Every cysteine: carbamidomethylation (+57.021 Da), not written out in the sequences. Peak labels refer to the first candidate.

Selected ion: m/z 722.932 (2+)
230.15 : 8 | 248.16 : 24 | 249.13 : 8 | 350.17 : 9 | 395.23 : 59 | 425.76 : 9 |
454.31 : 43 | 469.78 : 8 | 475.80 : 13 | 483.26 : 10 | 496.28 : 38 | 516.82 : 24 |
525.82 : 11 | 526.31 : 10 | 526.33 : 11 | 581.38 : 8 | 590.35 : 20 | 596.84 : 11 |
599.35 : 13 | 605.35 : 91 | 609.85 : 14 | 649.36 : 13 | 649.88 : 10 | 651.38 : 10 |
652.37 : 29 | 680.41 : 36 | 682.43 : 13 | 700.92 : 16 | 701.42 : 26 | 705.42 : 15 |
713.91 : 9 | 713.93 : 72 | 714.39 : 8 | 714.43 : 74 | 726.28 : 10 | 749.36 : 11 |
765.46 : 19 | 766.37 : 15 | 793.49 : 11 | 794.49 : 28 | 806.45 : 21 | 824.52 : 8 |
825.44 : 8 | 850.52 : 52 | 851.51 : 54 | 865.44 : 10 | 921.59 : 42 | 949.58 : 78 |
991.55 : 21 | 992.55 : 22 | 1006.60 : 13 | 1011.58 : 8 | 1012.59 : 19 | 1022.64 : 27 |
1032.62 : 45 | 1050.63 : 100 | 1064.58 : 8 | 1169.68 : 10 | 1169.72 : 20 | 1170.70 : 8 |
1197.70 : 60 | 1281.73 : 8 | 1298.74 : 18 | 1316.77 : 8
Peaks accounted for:
1050.63: b(10)
949.58: b(9)
714.43: precursor-H2O 2+ isotope
713.93: precursor-H2O 2+
1197.70: b(11)
395.23: y(3)
851.51: b(8) isotope
850.52: b(8)
1032.62: b(10)-H2O
454.31: b(4)
921.59: a(9)
496.28: y(4)
680.41: b(6)
652.37: y(6)
1022.64: a(10)
248.16: y(2)
516.82: b(10)-H2O 2+
992.55: y(9) isotope
991.55: y(9)
590.35: b(11)-H2O 2+
765.46: y(7)
1298.74: b(12)
609.85: y(11) 2+
599.35: b(11) 2+
526.33: b(10) 2+ isotope
793.49: b(7)
525.82: b(10) 2+
649.88: b(12) 2+
350.17: internal TFT
425.76: b(8) 2+
249.13: internal TF
1281.73: b(12)-NH3
First choice: LLARPELGVTFTK
Estimated confidence: 0.99
Modified residues: none; Explained intensity: 69%; Bond coverage: 9 of 12; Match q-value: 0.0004; Precursor neutral mass: 1443.849 Da; Residues the ladder does not order: A3-R4, P5-E6

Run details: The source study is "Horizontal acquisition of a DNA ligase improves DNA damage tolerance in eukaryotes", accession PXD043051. Species of origin: Adineta vaga. Sample details: material: whole animal soluble protein extract. Proteolytic enzyme: trypsin. Which instrument? timsTOF Pro.